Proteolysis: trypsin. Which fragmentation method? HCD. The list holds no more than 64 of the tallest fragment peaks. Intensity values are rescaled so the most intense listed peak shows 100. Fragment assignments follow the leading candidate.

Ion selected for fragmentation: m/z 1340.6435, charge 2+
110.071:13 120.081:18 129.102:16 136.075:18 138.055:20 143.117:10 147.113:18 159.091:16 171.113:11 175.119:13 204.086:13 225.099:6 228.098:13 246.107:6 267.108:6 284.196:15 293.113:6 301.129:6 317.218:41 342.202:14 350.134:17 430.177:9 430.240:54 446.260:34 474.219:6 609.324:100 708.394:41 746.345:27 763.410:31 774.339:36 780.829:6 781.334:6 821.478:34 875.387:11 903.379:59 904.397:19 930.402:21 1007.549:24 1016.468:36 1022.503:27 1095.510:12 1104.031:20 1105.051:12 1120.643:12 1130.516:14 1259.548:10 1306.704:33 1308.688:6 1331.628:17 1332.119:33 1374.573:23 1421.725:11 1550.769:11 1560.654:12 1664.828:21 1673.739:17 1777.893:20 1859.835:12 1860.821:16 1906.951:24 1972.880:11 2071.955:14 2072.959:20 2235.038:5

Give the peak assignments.
110.07 imm H | 129.10 y1-H2O | 136.08 imm Y | 143.12 int. GL-CO | 147.11 y1 | 159.09 imm W | 171.11 int. GL | 228.10 b3-H2O | 246.11 b3 | 267.11 int. HE | 293.11 int. YE | 301.13 int. YH | 317.22 y3 | 350.13 int. YEG | 446.26 y4 | 474.22 b5 | 609.32 y5 | 708.39 y6 | 746.35 a7 | 774.34 b7 | 780.83 b14 2+ | 781.33 b14 2+ isotope | 821.48 y7 | 875.39 a8 | 903.38 b8 | 930.40 b16 2+ | 1007.55 y8 | 1016.47 b9 | 1022.50 y17 2+ | 1095.51 y18-NH3 2+ | 1104.03 y18 2+ | 1120.64 y9 | 1130.52 b10 | 1259.55 b11 | 1306.70 y11 | 1331.63 parent-H2O 2+ | 1332.12 parent-NH3 2+ | 1374.57 b12 | 1421.73 y12 | 1550.77 y13 | 1560.65 b14 | 1664.83 y14 | 1673.74 b15 | 1777.89 y15 | 1859.84 b16 | 1906.95 y16 | 1972.88 b17 | 2071.96 b18 | 2072.96 b18 isotope | 2235.04 b19

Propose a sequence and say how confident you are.
SSALDYHELNEDGELWLVYEGLK
Conf.: very high, 99%
Also possible: none in contention

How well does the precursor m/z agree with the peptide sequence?
Compared with the calculated m/z (1340.6425), the error amounts to +0.8 ppm.

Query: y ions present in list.
y1, y3, y4, y5, y6, y7, y8, y9, y11, y12, y13, y14, y15, y16, y17 and y18.

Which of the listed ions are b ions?
b3, b5, b7, b8, b9, b10, b11, b12, b14, b15, b16, b17, b18 and b19.